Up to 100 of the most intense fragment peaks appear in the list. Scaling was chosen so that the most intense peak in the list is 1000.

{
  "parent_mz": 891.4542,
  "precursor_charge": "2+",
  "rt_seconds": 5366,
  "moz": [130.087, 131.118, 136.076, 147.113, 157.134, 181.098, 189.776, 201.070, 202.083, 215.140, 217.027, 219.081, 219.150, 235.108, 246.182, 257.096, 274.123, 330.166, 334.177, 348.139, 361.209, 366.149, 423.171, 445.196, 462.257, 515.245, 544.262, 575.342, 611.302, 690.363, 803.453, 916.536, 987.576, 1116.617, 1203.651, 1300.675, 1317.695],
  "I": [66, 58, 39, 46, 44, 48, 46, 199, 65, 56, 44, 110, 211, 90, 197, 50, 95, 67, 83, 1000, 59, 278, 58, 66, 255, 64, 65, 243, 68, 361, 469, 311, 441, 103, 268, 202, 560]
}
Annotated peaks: [(147.113, "y1"), (246.182, "y2"), (361.209, "y3"), (462.257, "y4"), (575.342, "y5"), (690.363, "y6"), (803.453, "y7"), (916.536, "y8"), (987.576, "y9"), (1116.617, "y10"), (1203.651, "y11"), (1317.695, "y12"), (219.081, "b2"), (366.149, "b3"), (130.087, "y1-NH3"), (1300.675, "y12-NH3"), (201.070, "b2-H2O"), (348.139, "b3-H2O"), (202.083, "NS internal"), (215.140, "IT internal"), (235.108, "SF internal"), (330.166, "DIT internal"), (334.177, "SFV internal"), (445.196, "DITD internal")]
Call: MSFVNSEAILDITDVK, 99%
Modified residues: none; Molecular formula: C78H128N18O27S; Precursor mass error: +1.2 ppm; Share of listed intensity explained: 86%; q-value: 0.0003; Source protein: Titin (Ttn, A2ASS6); Location: 4674-4689; Organism: Mus musculus; Observed mass: 1780.894 Da

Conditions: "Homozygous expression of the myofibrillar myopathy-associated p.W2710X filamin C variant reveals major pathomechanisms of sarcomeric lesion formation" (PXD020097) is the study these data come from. The sample was sourced from Mus musculus. Experimental condition: material: soleus muscle fiber sarcoplasm, laser-microdissected; extract: tryptic digest. The protease here was trypsin. These spectra were measured on Q Exactive.